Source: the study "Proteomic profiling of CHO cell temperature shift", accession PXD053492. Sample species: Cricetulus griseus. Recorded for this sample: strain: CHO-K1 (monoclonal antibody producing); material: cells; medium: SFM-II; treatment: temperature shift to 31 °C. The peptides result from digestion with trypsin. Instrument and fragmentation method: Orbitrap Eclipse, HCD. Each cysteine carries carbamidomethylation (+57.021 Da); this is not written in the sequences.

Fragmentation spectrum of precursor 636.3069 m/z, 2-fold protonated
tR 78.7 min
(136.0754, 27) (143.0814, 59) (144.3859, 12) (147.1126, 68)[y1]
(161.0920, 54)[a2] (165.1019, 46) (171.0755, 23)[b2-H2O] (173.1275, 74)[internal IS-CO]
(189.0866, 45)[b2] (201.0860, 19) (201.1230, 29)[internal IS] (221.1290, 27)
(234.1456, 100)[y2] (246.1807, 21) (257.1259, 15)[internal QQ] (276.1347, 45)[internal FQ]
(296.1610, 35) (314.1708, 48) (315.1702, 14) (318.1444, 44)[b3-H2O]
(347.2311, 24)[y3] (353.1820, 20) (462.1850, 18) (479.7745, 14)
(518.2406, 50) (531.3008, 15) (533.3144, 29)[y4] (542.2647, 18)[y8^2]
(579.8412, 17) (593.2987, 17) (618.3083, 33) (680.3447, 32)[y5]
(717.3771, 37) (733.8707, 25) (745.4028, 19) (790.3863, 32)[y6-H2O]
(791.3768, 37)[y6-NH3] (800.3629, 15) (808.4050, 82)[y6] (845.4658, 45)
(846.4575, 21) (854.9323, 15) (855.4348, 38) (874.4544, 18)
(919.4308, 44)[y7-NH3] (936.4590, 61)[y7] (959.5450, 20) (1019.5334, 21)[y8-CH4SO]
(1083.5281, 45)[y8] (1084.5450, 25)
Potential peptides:
1) STFQQM[Oxidation]WISK [98%]
Modifications: oxidation on M6; Chemical formula: C57H86N14O17S; Precursor mass error: -1.9 ppm; Explained intensity: 55%; Bonds covered: 8 of 9; Measured neutral mass: 1270.599 Da; Specificity: one end was not made by the enzyme